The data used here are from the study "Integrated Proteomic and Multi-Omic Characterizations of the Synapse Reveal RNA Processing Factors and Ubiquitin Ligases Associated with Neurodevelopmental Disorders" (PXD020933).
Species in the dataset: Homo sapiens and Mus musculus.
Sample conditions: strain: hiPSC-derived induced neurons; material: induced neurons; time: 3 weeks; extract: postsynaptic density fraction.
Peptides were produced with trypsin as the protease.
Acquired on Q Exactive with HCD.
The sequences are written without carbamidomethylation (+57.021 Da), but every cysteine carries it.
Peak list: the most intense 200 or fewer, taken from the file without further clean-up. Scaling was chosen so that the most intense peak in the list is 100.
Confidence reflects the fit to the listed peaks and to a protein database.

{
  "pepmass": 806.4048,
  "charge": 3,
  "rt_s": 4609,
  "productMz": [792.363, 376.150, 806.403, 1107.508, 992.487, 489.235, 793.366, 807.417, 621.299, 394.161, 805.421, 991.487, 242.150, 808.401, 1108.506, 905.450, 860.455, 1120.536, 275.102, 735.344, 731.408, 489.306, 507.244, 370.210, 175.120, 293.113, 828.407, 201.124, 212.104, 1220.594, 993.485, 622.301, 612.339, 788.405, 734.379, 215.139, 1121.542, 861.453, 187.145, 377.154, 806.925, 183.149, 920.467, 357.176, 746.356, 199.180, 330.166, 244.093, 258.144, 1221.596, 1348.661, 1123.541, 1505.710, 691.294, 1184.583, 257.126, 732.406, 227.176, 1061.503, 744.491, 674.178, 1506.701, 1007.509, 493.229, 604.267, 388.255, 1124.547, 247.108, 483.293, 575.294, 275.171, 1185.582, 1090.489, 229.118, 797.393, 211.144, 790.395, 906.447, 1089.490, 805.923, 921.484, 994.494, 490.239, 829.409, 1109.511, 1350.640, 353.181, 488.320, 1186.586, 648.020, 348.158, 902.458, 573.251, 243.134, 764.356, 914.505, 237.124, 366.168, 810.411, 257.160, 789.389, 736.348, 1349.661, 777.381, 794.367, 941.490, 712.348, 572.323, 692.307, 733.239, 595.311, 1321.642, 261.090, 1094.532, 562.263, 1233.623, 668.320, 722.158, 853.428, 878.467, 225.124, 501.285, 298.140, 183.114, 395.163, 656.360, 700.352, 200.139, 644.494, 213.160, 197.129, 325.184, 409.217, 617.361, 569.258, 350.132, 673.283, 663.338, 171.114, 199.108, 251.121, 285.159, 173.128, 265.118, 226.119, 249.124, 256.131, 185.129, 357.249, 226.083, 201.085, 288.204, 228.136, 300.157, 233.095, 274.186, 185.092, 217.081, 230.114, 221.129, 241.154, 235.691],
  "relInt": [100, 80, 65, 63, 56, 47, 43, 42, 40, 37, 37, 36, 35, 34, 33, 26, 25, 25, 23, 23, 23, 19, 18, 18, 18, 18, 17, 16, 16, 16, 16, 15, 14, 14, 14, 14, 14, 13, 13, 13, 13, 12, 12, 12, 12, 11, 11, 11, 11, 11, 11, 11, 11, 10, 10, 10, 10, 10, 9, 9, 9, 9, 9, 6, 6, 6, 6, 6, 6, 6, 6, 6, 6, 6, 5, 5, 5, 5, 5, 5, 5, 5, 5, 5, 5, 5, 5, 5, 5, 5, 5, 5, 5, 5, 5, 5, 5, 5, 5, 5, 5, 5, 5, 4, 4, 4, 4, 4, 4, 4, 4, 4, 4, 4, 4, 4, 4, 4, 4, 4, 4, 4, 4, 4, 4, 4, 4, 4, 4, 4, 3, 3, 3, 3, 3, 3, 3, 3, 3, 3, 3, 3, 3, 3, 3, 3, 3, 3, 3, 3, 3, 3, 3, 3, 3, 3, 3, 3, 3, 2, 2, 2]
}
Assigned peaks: 275.171 y(2) +QK, 388.255 y(3) +L, 489.306 y(4) +T, 617.361 y(5) +Q, 731.408 y(6) +N, 860.455 y(7) +E, 991.487 y(8) +M, 1120.536 y(9) +E, 1233.623 y(10) +L, 1348.661 y(11) +D, 242.150 b(2) +IQ, 370.210 b(3) +Q, 483.293 b(4) +L, 612.339 b(5) +E, 828.407 b(7) +SE, 941.490 b(8) +L, 1184.583 b(10) +QD, 257.160 y(2)-H2O, 258.144 y(2)-NH3, 225.124 b(2)-NH3, 353.181 b(3)-NH3, 595.311 b(5)-NH3, 810.411 b(7)-H2O, 806.403 parent^3+, 330.166 int(LES), 357.176 int(LQD), 732.406 y(6) 13C, 829.409 b(7) 13C, 861.453 y(7) 13C, 1121.542 y(9) 13C, 1185.582 b(10) 13C, 1186.586 b(10) 13C2, 1349.661 y(11) 13C
Potential peptides: {"IQQLESELQDLEMENQTLQK": 0.99}
Modified residues: none; Chemical formula: C101H169N27O39S; Precursor error: +5.5 ppm; Matched intensity: 24%; Bond coverage: 16 of 19; Order not fixed by the main ion series: I1-Q2, S6-E7, Q19-K20